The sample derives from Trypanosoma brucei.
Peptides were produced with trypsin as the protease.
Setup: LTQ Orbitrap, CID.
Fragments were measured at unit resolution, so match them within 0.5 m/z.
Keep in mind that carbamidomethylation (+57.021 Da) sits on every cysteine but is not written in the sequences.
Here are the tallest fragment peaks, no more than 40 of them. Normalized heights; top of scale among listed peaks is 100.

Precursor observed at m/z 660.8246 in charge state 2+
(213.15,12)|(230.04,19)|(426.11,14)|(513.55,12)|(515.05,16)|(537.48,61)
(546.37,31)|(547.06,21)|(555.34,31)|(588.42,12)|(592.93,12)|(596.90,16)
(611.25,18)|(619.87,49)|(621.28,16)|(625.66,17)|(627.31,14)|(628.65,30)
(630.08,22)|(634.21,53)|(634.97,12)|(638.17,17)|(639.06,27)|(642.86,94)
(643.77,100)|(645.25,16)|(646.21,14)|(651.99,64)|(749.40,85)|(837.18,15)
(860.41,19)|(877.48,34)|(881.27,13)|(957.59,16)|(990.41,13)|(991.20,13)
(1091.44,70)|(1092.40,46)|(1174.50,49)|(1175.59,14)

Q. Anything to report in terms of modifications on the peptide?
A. No, there is none to report.

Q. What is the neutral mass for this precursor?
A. A neutral mass of 1319.635 Da follows from (m/z − 1.00728) × 2.

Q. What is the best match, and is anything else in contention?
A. TQTLQGHNYMK [0.99]

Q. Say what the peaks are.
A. 213.15 = b2-NH3, 230.04 = b2, 426.11 = b4-H2O, 546.37 = y9++, 555.34 = y4, 611.25 = b6-H2O, 651.99 = precursor-H2O++, 749.40 = y6, 860.41 = y7-NH3, 877.48 = y7, 990.41 = y8, 1091.44 = y9, 1092.40 = y9 13C, 1174.50 = b10, 1175.59 = b10 13C

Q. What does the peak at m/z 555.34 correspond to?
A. At m/z 555.34: y4, corresponding to the last 4 residues (NYMK), charge 1+.

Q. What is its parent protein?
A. Mitochondrial import inner membrane translocase subunit TIM50 (Tb09.160.4460, Q38EW0), residues 153 to 163; the same sequence is also encoded elsewhere (other genes: 1).

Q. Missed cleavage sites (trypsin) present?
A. Zero missed sites.

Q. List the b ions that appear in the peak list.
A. b2 and b10.